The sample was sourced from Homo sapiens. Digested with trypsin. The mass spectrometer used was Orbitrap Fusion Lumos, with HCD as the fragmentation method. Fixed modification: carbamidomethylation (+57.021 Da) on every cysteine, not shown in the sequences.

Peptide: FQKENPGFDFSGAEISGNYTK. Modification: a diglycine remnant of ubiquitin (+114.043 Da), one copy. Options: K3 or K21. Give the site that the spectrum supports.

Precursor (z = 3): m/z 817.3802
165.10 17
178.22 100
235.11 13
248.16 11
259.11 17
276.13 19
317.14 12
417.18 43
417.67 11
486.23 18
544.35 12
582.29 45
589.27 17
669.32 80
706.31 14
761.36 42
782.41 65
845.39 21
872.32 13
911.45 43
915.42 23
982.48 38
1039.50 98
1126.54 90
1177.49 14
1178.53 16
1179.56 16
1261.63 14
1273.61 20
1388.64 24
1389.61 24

When tested against y6 at 669.32, y10 at 1039.50 and y11 at 1126.54, the placement at K3 holds and the placement at K21 does not. The site of modification is K3; the peptide is FQK[GG]ENPGFDFSGAEISGNYTK.

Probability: 99%
Marked peaks: 235.11 is internal FS | 248.16 is y2 | 259.11 is b2-NH3 | 276.13 is b2 | 417.18 is internal PGFD | 486.23 is internal K[GG]EN | 582.29 is y5 | 589.27 is b9++ | 669.32 is y6 | 706.31 is b11++ | 761.36 is b5 | 782.41 is y7 | 845.39 is y16++ | 911.45 is y8 | 915.42 is b7 | 982.48 is y9 | 1039.50 is y10 | 1126.54 is y11 | 1273.61 is y12 | 1388.64 is y13